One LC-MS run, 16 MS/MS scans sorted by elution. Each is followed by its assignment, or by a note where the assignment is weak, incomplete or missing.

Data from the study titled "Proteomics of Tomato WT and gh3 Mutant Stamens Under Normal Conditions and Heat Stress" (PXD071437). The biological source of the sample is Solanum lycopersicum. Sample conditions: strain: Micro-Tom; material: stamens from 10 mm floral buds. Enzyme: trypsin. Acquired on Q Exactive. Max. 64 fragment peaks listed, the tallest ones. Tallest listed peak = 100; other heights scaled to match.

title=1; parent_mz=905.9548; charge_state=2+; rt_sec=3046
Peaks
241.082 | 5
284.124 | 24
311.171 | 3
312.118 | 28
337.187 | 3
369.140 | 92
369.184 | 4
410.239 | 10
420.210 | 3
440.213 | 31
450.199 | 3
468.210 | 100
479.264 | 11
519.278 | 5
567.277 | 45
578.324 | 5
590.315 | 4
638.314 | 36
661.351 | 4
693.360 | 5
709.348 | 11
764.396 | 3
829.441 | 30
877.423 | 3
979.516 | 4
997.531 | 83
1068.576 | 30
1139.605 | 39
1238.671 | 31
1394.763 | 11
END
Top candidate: not identified

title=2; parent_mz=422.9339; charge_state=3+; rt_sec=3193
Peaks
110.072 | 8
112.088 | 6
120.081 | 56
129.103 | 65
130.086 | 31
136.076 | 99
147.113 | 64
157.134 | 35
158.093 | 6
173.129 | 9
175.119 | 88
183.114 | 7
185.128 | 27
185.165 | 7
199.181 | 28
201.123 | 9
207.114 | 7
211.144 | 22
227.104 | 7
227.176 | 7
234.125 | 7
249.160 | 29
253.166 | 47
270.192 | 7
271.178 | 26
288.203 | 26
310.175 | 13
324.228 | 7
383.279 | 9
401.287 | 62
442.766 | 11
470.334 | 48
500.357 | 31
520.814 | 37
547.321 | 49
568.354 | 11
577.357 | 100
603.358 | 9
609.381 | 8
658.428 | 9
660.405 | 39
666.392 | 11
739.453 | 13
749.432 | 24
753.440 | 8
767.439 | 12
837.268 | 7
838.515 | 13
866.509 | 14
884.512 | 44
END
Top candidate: ILRPEGTVIIR [0.99]
Assigned peaks: imm. R-17 = 112.09 | y1-17 = 158.09 | internal TV-28 = 173.13 | y1 = 175.12 | internal TV-18 = 183.11 | a2 = 199.18 | internal TV = 201.12 | internal PE = 227.10 | b2 = 227.18 | y2-18 = 270.19 | y2-17 = 271.18 | y2 = 288.20 | b3 = 383.28 | y3 = 401.29 | y8^2+ = 442.77 | y4 = 500.36 | y9^2+ = 520.81 | y10-18^2+ = 568.35 | y10^2+ = 577.36 | b5 = 609.38 | y6 = 658.43 | b6 = 666.39 | b7-18 = 749.43 | b7 = 767.44 | a8 = 838.52 | b8 = 866.51 | y8 = 884.51

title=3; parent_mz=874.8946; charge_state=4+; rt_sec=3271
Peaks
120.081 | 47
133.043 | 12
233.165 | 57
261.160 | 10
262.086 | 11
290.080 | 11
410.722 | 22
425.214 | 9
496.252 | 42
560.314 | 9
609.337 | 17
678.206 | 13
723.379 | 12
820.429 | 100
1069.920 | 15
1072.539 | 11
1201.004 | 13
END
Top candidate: no reliable match

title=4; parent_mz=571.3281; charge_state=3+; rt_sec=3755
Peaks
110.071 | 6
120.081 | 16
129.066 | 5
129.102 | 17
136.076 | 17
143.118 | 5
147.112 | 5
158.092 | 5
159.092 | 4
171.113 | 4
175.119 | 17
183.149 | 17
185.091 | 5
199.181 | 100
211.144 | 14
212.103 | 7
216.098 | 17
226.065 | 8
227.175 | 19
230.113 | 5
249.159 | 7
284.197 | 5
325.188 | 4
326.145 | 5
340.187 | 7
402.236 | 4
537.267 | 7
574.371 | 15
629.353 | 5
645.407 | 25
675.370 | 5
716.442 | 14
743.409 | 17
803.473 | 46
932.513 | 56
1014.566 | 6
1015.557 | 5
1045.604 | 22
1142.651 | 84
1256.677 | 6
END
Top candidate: unidentified

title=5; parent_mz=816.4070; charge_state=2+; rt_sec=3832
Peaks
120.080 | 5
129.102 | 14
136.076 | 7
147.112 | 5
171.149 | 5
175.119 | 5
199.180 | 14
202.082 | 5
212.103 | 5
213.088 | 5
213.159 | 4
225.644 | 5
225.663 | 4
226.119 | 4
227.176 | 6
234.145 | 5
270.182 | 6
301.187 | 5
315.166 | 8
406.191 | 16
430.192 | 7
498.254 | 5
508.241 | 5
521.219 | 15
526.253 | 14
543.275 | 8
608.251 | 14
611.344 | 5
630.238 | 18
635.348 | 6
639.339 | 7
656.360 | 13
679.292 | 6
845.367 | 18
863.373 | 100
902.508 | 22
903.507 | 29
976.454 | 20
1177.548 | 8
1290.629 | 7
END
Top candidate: no confident match

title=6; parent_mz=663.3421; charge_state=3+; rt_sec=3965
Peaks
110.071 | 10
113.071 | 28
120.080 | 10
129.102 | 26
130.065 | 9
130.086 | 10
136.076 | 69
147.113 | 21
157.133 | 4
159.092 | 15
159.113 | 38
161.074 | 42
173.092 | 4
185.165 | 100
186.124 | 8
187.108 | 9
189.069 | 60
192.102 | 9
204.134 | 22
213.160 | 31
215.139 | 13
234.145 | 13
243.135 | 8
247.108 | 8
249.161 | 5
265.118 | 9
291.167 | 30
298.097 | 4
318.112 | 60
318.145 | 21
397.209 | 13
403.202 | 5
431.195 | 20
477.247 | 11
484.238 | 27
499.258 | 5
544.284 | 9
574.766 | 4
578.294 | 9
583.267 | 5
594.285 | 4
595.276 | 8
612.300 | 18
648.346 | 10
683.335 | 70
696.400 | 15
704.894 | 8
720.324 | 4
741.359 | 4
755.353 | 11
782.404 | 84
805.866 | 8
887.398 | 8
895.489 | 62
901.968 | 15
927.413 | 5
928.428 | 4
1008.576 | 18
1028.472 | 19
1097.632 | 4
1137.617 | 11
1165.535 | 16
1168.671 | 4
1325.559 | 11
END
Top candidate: GLGIFSEM[Oxidation]KNLEHARNR [0.30]
Assigned peaks: imm. H = 110.07 | imm. F = 120.08 | y6 = 782.40 | y7 = 895.49 | y9 = 1137.62
Probably co-isolated: VLYTALC[Carbamidomethyl]HTDAYTWSGK, charge 3, m/z 662.65; its peaks: y1 = 147.11 | y2 = 204.13 | b2 = 213.16 | y3 = 291.17 | y4 = 477.25 | y5 = 578.29 | y6 = 741.36 | y9 = 1028.47 | y10 = 1165.54 | y11 = 1325.56

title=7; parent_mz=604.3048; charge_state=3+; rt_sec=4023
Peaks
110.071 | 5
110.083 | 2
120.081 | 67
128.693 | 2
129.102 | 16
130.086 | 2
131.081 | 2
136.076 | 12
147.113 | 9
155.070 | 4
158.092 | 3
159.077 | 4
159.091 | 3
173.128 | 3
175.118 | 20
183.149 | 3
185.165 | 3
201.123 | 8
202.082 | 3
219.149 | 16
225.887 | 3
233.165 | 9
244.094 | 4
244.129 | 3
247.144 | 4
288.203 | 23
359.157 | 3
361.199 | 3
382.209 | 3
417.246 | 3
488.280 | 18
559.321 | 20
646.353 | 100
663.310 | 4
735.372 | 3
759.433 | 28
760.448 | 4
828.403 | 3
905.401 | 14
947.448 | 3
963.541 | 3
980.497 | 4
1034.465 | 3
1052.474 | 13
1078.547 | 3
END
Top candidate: no confident match

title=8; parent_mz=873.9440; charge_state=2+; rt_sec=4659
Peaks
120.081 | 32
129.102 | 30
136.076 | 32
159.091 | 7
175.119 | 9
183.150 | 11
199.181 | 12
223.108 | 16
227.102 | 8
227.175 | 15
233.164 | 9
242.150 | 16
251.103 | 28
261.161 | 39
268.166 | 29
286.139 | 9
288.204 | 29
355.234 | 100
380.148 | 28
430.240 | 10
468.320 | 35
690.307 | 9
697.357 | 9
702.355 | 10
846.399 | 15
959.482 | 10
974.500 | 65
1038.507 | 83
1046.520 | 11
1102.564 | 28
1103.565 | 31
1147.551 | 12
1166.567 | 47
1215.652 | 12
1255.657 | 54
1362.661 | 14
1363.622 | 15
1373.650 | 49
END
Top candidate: IFLPETSLGSPDSDLR [0.90]
Assigned peaks: imm. F = 120.08 | y1 = 175.12 | a2 = 233.16 | b2 = 261.16 | y2 = 288.20 | y6 = 702.36 | y8 = 846.40 | y9 = 959.48 | y10 = 1046.52 | y11 = 1147.55 | y13 = 1373.65

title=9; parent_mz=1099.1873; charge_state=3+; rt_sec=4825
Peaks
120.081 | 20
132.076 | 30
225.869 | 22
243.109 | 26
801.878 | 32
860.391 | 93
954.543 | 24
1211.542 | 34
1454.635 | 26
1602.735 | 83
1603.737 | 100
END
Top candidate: AKGPATIMAIGTATPSNC[Carbamidomethyl]VDQSTYPDYYFR [0.60]
Assigned peaks: b3-18^2+ = 120.08 | y6 = 860.39 | b10 = 954.54 | y9 = 1211.54 | y11 = 1454.64 | y29-18^2+ = 1603.74

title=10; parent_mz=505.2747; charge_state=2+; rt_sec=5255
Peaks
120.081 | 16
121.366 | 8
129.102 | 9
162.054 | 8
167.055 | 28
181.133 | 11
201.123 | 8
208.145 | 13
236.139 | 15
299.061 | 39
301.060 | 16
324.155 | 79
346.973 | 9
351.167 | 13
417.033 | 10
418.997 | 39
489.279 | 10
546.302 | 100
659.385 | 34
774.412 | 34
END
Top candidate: unknown

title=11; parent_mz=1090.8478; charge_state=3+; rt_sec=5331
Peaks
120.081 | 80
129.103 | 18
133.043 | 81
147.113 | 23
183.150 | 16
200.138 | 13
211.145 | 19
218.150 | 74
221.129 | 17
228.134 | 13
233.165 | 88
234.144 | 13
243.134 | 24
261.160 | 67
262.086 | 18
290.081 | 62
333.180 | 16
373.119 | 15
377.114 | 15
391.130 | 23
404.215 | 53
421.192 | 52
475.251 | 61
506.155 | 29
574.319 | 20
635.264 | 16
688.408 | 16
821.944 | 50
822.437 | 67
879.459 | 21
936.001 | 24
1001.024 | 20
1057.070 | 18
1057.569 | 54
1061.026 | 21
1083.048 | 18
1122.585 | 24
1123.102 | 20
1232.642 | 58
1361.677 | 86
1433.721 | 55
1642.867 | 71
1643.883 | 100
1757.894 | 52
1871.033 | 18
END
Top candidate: no confident match

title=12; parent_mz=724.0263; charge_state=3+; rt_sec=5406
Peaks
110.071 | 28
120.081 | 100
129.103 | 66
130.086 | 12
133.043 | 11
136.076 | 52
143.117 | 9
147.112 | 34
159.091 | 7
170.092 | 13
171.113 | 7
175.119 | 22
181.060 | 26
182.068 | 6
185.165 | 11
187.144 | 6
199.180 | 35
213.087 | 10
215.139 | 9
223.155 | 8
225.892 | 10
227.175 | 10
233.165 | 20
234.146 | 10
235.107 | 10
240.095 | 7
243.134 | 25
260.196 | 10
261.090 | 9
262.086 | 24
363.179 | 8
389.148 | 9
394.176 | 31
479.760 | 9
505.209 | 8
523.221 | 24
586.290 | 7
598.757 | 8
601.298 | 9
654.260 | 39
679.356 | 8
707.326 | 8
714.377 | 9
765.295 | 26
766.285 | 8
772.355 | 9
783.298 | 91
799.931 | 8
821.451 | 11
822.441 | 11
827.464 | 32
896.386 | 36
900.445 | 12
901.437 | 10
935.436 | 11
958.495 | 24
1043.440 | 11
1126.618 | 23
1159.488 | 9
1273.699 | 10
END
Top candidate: unknown

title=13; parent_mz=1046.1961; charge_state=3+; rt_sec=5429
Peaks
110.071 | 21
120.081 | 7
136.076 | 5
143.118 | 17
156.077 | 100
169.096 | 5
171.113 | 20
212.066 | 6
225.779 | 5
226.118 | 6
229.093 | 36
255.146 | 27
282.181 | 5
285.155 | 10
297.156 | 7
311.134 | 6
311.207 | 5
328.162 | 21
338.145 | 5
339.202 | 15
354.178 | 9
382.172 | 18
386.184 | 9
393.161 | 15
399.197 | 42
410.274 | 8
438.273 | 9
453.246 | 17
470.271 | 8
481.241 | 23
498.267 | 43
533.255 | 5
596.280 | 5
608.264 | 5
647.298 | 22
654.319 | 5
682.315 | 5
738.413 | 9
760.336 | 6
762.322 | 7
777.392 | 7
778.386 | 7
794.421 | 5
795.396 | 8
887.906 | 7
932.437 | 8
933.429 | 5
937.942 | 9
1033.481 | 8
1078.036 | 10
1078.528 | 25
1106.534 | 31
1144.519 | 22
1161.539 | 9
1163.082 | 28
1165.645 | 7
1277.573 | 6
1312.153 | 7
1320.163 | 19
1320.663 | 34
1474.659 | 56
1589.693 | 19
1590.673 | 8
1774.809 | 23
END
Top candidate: no confident match

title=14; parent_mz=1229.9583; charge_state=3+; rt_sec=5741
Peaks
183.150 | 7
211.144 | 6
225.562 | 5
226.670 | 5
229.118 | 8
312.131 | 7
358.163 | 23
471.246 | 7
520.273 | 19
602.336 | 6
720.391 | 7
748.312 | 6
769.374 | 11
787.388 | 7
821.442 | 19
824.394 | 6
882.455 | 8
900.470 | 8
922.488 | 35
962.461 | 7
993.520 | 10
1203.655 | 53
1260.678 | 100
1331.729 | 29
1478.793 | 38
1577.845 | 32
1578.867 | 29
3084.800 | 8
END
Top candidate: unassigned

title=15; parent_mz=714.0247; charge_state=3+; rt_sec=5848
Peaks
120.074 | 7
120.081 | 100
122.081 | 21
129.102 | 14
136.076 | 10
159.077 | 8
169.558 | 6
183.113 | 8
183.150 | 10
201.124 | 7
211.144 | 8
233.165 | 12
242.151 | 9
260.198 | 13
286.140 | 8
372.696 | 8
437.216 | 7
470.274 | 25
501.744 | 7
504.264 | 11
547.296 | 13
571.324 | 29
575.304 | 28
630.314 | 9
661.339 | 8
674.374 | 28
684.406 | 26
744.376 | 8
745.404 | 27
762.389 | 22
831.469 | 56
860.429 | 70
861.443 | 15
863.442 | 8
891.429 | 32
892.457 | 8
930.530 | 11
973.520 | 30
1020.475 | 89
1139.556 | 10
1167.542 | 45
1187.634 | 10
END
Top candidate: unassigned
Some peaks fit a peptide that may have been co-isolated: SALQTEPIIEQVFLTPTPR, charge 3, m/z 714.06; its peaks: b2 = 159.08 | y4 = 470.27 | y5 = 571.32 | b6 = 630.31 | y6 = 684.41 | y7 = 831.47 | y10 = 1187.63

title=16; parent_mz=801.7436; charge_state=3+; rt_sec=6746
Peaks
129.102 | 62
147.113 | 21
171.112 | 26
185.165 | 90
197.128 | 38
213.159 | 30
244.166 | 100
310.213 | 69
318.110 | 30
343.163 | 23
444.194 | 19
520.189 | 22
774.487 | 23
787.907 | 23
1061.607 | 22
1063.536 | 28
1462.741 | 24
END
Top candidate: MADAMPVILPTSISEDFLLDPK [0.90]
Assigned peaks: y1-18 = 129.10 | y1 = 147.11 | y2 = 244.17 | internal PVI = 310.21 | b3 = 318.11 | b5 = 520.19 | y14^2+ = 787.91 | y9 = 1063.54